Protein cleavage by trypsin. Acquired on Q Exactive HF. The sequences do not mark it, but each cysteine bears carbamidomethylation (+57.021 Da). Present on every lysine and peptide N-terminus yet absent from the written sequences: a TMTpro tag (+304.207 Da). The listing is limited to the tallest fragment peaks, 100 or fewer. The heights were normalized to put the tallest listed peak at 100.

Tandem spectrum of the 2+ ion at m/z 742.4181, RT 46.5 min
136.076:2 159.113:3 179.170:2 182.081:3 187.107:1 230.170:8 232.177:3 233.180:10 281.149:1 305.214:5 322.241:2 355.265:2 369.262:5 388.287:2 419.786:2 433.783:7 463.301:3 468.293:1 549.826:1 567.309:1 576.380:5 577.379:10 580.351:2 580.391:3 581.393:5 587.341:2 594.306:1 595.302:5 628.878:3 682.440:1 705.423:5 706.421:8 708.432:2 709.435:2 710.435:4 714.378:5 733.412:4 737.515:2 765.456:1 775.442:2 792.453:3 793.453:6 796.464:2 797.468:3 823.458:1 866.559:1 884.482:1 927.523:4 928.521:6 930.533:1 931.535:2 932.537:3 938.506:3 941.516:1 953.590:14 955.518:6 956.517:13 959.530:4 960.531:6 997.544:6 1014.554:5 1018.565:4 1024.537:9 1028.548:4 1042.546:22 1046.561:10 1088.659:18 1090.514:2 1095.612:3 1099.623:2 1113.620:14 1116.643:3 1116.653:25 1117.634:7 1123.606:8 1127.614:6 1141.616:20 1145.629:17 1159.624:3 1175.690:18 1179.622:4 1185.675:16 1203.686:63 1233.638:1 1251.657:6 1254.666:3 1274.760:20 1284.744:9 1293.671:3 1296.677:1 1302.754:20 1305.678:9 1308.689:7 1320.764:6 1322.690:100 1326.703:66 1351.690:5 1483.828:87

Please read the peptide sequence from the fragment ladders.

The precursor ion at m/z 742.4181 carries charge 2+, so its neutral mass is 1482.822 Da.

The b series goes from the N-terminus, and its starting value is a proton (1.007):
b1 737.515: +736.508 = K(+304.21) with the terminal +304.21
b2 866.559: +129.044 = E
b3 953.590: +87.031 = S
b4 1116.653: +163.063 = Y
b5 1203.686: +87.033 = S
b6 1302.754: +99.068 = V
Mass difference, last b ion to MH+ minus H2O: 163.06 = Y

The peptide assignment is KESYSVY, for which the calculated mass is 1482.822 Da.

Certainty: 0.98
Peak labels: {"imm Y": 136.076, "y_1": 182.081, "y_2": 281.149, "cleaved tag": 305.214, "b_4-H2O²⁺": 549.826, "p-H2O²⁺": 733.412, "b_1": 737.515, "b_2": 866.559, "b_3": 953.590, "a_4": 1088.659, "b_4-NH3": 1099.623, "b_4": 1116.653, "a_5": 1175.690, "b_5-H2O": 1185.675, "b_5": 1203.686, "a_6": 1274.760, "b_6-H2O": 1284.744, "b_6": 1302.754, "p": 1483.828}